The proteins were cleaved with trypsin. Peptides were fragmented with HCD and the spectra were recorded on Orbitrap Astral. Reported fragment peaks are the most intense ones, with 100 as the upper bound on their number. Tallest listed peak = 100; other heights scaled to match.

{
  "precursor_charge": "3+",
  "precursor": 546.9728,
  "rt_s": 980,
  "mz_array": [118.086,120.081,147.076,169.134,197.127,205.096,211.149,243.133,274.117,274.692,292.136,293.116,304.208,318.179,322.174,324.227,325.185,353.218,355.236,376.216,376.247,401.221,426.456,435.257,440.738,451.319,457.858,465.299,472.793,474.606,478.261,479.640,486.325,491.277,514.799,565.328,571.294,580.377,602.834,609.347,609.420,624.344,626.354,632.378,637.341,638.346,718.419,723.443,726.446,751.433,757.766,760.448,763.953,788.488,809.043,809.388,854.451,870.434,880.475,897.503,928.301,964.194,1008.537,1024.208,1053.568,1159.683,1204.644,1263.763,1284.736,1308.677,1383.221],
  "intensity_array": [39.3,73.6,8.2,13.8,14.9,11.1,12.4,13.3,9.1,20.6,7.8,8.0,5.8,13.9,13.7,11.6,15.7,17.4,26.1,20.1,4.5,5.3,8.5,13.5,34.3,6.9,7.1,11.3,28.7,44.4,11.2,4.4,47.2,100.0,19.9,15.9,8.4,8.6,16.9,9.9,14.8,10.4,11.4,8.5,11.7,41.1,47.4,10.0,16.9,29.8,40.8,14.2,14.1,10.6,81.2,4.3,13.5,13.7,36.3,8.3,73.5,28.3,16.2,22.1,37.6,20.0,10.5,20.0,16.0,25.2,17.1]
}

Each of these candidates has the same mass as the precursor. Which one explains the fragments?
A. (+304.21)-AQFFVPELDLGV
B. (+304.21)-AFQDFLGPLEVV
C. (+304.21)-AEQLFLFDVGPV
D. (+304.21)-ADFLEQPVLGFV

Pick D, (+304.21)-ADFLEQPVLGFV. Count the b and y ions that match: 3 for A, 3 for B, 2 for C and 10 for D.

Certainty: 0.99
Annotated peaks: y1 (118.086), y3 (322.174), y4 (435.257), b1 (376.247), b2 (491.277), b3 (638.346), b4 (751.433), b5 (880.475), b6 (1008.537), b8 (1204.644), LGF internal (318.179), QPV internal (325.185), imm. F (120.081)